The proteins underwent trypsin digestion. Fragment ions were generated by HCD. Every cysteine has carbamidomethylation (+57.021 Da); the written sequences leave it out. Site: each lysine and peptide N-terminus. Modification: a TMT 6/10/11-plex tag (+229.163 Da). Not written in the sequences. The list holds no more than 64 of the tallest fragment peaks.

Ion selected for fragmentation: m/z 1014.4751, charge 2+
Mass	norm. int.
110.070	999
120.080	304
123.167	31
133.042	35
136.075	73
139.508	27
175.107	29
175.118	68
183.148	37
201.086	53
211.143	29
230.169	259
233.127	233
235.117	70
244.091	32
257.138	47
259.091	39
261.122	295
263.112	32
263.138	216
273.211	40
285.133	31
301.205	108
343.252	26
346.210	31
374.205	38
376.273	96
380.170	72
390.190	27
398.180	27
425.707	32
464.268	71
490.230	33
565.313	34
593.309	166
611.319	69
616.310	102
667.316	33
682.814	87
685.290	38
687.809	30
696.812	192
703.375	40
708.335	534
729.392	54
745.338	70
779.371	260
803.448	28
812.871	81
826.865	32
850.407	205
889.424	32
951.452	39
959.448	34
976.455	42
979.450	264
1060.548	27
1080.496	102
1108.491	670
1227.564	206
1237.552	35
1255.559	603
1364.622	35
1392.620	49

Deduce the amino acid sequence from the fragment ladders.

The precursor's neutral mass is 2026.936 Da, given m/z 1014.4751 and charge 2+.

From a start of one proton (1.007), the b ions read from the N-terminal end:
b1 301.205: +300.198 = A with the terminal +229.16
b2 464.268: +163.063 = Y
b3 593.309: +129.041 = E
b4 708.335: +115.026 = D
b5 779.371: +71.036 = A
b6 850.407: +71.036 = A
b7 979.450: +129.043 = E
b8 1108.491: +129.041 = E
b9 1255.559: +147.068 = F
b10 1392.620: +137.061 = H
Spacing between the final b ion and MH+ minus water: 617.31 = unidentified residues

Partial sequence: AYEDAAEEFH<gap 617.31>.

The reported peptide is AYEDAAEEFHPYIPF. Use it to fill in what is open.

The gap of 617.31 is PYIPF, calculated 617.321.
Calculated mass 2026.952 Da; observed 2026.936 Da.

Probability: 99%
Marked peaks:
- immonium H, 110.07
- b8, 1108.49
- b9, 1255.56
- b4, 708.34
- immonium F, 120.08
- internal-PY, 261.12
- b7, 979.45
- b5, 779.37
- cleaved tag, 230.17
- internal-PY-CO, 233.13
- y2, 263.14
- a9, 1227.56
- b6, 850.41
- b10^2+, 696.81
- b3, 593.31
- b1, 301.21
- a8, 1080.50
- immonium Y, 136.08
- b2, 464.27
- b11^2+, 745.34
- internal-HP, 235.12
- internal-AE, 201.09
- b10, 1392.62
- internal-FH-CO, 257.14
- a1, 273.21
- internal-EE, 259.09
- a7, 951.45
- internal-PYI, 374.21
- internal-IP-CO, 183.15
- b9-H2O, 1237.55
- a10, 1364.62
- a3, 565.31
- b12^2+, 826.87
- internal-FH, 285.13
- b10-H2O^2+, 687.81
- internal-IP, 211.14
- internal-HPY, 398.18